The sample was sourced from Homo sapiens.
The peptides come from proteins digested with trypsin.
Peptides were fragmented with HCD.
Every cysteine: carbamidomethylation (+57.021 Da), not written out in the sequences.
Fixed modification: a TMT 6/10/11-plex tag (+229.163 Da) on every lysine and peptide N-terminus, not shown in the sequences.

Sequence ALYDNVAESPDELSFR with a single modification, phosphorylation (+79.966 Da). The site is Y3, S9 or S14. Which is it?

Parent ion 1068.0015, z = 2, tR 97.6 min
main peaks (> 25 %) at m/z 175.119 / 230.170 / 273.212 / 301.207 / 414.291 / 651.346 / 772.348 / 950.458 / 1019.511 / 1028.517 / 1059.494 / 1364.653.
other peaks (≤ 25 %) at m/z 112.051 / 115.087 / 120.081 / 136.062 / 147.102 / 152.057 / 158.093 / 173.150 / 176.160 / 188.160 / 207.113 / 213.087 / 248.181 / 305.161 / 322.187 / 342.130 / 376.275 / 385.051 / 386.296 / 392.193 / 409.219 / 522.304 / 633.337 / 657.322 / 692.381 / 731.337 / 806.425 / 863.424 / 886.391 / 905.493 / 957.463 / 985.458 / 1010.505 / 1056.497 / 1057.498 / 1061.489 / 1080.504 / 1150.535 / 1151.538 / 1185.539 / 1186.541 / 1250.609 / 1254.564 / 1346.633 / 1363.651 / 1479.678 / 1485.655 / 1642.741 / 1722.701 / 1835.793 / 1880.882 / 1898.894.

The position is Y3, as in ALY[+79.9663]DNVAESPDELSFR. Ion(s) b4 at 772.348, b5 at 886.391 and y8 at 950.458: match for Y3, no match for S9. Ion evidence (y5 at 651.346, b4 at 772.348 and y8 at 950.458) fits Y3, not S14.

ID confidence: very high
Fragment annotation:
| m/z | ion |
|---|---|
| 175.12 | y1 |
| 322.19 | y2 |
| 409.22 | y3 |
| 522.30 | y4 |
| 651.35 | y5 |
| 863.42 | y7 |
| 950.46 | y8 |
| 1150.54 | y10 |
| 1363.65 | y12 |
| 301.21 | b1 |
| 414.29 | b2 |
| 657.32 | b3 |
| 772.35 | b4 |
| 886.39 | b5 |
| 985.46 | b6 |
| 1056.50 | b7 |
| 1185.54 | b8 |
| 158.09 | y1-17 |
| 305.16 | y2-17 |
| 392.19 | y3-17 |
| 633.34 | y5-18 |
| 1061.49 | y9-18 |
| 1346.63 | y12-17 |
| 1254.56 | b9-18 |
| 273.21 | a1 |
| 386.30 | a2 |
| 957.46 | a6 |
| 1059.49 | p-17(2+) |
| 213.09 | int(PD) |
| 342.13 | int(PDE) |
| 120.08 | imm(F) |
| 230.17 | cleaved tag |
| 1057.50 | b7 13C |
| 1151.54 | y10 13C |
| 1186.54 | b8 13C |